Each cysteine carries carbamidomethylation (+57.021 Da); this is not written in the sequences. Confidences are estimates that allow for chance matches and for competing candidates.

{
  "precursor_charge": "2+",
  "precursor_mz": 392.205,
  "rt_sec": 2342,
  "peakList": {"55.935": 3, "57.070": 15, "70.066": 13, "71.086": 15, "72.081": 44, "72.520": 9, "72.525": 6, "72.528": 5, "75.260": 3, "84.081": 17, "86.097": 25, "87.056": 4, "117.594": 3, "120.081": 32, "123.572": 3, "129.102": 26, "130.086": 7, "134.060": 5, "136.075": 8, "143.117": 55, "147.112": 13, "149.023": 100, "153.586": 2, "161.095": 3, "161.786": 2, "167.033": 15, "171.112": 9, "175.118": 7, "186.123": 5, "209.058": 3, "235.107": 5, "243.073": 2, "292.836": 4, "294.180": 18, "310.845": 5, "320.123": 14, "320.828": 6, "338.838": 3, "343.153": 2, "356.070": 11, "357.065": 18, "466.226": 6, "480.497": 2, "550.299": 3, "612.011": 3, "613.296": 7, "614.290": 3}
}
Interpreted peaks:
147.112 y1 +K
294.180 y2 +F
466.226 y4 +GD
613.296 y5 +F
171.112 b2 +AV
129.102 y1-H2O
130.086 y1-NH3
143.117 a2
320.123 int. FGD
72.081 V immonium
84.081 K-NH3 immonium
120.081 F immonium
Peptide call: AVFGDFK (98%)
Molecular formula: C38H54N8O10 | From protein: Ferredoxin (NITMOv2_0694, A0A0K2G870) | Protein's organism: Nitrospira moscoviensis | Measured neutral mass: 782.395 Da

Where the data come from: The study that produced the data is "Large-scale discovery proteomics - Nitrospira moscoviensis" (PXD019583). The sample was sourced from Nitrospira moscoviensis. The sample: run type: fraction series; strain: M-1; genome: NZ_CP011801.1; material: cells; medium: NOB mineral salts medium with nitrite; setting: membrane bioreactor, steady state; extract: soluble protein fraction, high pH reversed-phase fractionated; fraction: high pH fraction 8. Digestion: trypsin. These spectra were measured on Q Exactive.